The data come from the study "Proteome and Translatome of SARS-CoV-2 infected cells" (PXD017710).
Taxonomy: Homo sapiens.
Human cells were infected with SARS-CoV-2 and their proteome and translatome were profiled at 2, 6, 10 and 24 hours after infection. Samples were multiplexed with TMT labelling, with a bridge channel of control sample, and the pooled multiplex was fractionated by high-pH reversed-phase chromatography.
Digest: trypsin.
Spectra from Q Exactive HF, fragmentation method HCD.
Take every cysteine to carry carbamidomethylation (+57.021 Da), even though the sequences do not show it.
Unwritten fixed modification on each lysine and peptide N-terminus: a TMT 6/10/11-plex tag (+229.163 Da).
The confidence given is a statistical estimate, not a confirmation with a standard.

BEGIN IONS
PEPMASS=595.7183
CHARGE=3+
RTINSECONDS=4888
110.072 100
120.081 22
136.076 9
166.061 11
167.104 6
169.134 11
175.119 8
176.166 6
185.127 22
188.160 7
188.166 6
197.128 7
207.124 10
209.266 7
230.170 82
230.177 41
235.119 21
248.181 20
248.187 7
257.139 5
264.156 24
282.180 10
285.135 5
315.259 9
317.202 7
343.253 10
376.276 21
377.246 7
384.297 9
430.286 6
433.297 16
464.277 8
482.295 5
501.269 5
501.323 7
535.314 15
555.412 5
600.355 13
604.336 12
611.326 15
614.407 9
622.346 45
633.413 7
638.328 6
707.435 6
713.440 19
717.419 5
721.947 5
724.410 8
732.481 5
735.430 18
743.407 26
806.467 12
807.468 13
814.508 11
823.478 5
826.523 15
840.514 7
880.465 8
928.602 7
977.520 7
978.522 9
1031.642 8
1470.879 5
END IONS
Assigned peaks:
  230.170 cleaved tag
  376.276 y1
  713.440 y12-NH3²⁺
  433.297 y2
  343.253 b1
  315.259 a1
  614.407 b4
  633.413 y4
  928.602 y7
  840.514 b6-NH3
  501.323 b3
  732.481 y5
  721.947 y12²⁺
Putative peptide: IASLSRPVVSLGK - firm
Calculated monoisotopic mass: 1784.1289 Da | From protein: Enoyl-CoA hydratase domain-containing protein 3, mitochondrial (ECHDC3, Q96DC8)